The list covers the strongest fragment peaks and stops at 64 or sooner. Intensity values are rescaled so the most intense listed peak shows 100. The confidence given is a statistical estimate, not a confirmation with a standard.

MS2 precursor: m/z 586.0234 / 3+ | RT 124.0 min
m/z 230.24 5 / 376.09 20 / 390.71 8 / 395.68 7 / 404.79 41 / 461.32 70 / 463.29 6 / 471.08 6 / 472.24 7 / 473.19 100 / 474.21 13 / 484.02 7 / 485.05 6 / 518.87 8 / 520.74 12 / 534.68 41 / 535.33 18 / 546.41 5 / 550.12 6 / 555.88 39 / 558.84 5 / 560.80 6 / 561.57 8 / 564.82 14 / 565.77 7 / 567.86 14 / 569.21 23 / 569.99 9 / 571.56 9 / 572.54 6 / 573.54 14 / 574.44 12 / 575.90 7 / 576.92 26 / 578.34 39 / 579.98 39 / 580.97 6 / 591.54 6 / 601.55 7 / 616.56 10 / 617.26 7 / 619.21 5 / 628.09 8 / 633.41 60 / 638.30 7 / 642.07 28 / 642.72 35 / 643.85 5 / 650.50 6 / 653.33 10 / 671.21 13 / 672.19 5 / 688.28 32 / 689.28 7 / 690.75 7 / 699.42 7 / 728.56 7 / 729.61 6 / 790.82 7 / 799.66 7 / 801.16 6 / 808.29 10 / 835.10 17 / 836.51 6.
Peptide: [+229.1629]-QIISHLFSQPK[+229.1629] (99%)
Mods: a TMT 6/10/11-plex tag on the N-terminus and a TMT 6/10/11-plex tag on K11
Monoisotopic mass: 1755.0449 Da
Explained intensity: 56%
Bonds covered: 7 of 10
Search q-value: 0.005
Protein: Nuclear pore complex protein Nup160 (Nup160, Q9Z0W3)
Protein's organism: Mus musculus
Measured neutral mass: 1755.048 Da
Ion assignments:
473.19  y2
461.32  b6^2
633.41  b9-H2O^2
404.79  b5^2
534.68  b7^2
579.98  precursor-H2O^3
578.34  b8^2
642.72  b9^2
688.28  y4
569.21  b8-H2O^2
376.09  y1
474.21  y2+i
671.21  b4 or y4-NH3
653.33  b4-H2O
808.29  b5
689.28  y4+i
471.08  b2

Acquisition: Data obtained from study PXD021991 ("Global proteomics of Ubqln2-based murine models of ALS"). Species listed for the study: Homo sapiens and Mus musculus. The sample: material: hippocampus; tmt channels: Ubqln2 knockout and wild type littermates mixed; method: TMT10-plex SPS-MS3, Orbitrap Fusion; fraction: 6. Proteins were subjected to digestion with trypsin. Fragmentation was carried out by CID. The fragment scans are low resolution (about ±0.5 m/z).